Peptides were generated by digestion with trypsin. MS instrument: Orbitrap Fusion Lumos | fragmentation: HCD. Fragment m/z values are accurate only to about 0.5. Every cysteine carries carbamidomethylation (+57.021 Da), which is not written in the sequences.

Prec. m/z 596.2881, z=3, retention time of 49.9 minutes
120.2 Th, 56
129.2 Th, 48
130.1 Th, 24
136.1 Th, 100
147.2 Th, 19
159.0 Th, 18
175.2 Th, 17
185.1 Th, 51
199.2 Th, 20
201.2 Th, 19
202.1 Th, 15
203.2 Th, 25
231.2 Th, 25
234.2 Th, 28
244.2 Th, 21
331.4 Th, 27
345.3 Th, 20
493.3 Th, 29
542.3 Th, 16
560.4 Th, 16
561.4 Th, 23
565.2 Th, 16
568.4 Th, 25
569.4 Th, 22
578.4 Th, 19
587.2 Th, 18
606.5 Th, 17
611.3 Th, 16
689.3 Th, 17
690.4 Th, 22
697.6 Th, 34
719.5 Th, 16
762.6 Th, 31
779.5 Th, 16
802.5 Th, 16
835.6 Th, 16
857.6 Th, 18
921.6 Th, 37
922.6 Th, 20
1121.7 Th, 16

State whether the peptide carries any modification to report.
Yes, the peptide carries oxidation on M14.

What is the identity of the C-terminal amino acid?
Lysine, i.e. K.

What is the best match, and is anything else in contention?
DDYSNASLSDILAM(ox)KK
Conf.: near certain, 99%

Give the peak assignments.
129.2 is y1-H2O, 136.1 is imm Y, 147.2 is y1, 203.2 is a2, 231.2 is b2, 493.3 is y4, 561.4 is y10++, 606.5 is y5, 697.6 is y13++, 719.5 is y6, 921.6 is y8, 922.6 is y8 M+1, 1121.7 is y10

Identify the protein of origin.
Uncharacterized protein (A0A913WUE9), residues 416 to 431.